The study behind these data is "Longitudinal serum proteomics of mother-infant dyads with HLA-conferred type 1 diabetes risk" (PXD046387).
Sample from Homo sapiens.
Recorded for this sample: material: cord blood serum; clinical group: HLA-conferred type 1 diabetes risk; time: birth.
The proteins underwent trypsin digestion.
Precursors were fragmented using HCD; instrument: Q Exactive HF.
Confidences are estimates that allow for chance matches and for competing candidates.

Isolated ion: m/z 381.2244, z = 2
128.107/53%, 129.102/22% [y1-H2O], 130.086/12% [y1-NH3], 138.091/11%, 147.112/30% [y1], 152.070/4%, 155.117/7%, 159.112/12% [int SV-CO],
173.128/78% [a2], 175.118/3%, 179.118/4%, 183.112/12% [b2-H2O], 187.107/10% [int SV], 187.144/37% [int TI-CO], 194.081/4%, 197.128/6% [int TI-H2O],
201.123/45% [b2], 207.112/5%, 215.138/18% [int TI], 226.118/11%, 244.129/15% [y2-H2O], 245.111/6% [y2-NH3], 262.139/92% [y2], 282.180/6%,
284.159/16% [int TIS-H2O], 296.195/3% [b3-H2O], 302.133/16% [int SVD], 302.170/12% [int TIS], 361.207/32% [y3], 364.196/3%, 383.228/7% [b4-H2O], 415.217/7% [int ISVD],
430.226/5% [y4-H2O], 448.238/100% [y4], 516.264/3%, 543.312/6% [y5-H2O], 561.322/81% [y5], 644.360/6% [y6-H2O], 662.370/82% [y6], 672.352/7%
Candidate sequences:
1. VTISVDK [99%]
Calculated monoisotopic mass: 760.4331 Da; Explained intensity: 86%; Bonds covered: 6 of 6; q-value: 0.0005; Stretches of unproven order: none